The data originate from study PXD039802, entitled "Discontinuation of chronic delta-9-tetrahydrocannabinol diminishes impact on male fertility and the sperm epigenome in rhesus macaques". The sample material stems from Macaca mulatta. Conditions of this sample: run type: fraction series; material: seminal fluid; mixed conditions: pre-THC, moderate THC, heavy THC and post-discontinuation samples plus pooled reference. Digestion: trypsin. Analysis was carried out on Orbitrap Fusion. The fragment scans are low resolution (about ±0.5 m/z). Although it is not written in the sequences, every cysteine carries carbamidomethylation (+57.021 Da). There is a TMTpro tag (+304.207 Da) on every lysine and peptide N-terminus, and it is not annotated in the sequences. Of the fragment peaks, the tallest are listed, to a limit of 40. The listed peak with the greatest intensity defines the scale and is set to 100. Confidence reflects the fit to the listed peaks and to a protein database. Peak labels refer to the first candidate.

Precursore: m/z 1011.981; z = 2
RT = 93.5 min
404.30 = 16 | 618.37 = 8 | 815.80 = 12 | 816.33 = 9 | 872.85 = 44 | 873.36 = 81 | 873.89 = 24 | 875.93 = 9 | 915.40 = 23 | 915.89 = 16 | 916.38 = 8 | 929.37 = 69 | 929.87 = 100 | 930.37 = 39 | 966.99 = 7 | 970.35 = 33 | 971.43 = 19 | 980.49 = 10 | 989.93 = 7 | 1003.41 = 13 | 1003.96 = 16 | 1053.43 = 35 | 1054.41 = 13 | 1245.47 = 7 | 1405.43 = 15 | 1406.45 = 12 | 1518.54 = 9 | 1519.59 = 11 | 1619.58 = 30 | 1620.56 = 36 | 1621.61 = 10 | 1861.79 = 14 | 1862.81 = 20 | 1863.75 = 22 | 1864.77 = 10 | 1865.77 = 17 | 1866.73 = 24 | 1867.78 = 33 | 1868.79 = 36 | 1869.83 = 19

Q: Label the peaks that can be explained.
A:
  404.30 b1
  618.37 b3
  815.80 b10++
  873.36 b11++
  929.87 b12++
  970.35 y7
  971.43 y7 iso1
  1003.96 precursor-NH3++
  1053.43 b6
  1054.41 b6 iso1
  1245.47 y9
  1405.43 y10
  1406.45 y10 iso1
  1518.54 y11
  1619.58 y12
  1620.56 y12 iso1

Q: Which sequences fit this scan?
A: VTLCCDRNFCNIF
Probability: 0.99

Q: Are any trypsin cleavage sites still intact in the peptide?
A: 1 in total, after R7.

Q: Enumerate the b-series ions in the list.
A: b1, b3, b6, b10, b11 and b12.

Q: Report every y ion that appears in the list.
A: y7, y9, y10, y11 and y12.

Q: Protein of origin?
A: Prostate and testis expressed 4 (PATE4, G7NCX6), residues 86 to 98.